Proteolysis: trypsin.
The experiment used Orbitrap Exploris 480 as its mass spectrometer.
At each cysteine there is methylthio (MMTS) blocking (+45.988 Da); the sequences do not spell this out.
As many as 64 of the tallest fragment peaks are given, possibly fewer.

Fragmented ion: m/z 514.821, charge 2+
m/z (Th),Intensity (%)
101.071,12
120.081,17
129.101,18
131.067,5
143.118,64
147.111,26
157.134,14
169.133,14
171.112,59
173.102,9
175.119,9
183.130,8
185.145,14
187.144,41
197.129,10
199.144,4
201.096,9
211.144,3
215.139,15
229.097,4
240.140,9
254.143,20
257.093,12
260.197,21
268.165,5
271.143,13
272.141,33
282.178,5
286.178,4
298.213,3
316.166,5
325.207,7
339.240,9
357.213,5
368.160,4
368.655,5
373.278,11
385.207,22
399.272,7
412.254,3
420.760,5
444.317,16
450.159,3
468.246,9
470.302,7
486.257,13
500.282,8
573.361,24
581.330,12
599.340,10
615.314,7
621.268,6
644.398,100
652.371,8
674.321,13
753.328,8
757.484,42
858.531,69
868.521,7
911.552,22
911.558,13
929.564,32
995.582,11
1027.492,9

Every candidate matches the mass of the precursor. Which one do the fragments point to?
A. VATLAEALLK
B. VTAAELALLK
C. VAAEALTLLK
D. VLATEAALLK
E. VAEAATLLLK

A: VATLAEALLK.

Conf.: near certain
Marked peaks: 129.101 y1-H2O, 143.118 a2, 147.111 y1, 171.112 b2, 187.144 int(TL-CO), 197.129 int(TL-H2O), 215.139 int(TL), 260.197 y2, 268.165 int(ATL-H2O), 286.178 int(ATL), 298.213 int(ALL), 357.213 int(ATLA), 373.278 y3, 385.207 int(LAEA), 420.760 y8-H2O++, 444.317 y4, 573.361 y5, 644.398 y6, 757.484 y7, 858.531 y8, 911.558 y9-H2O, 929.564 y9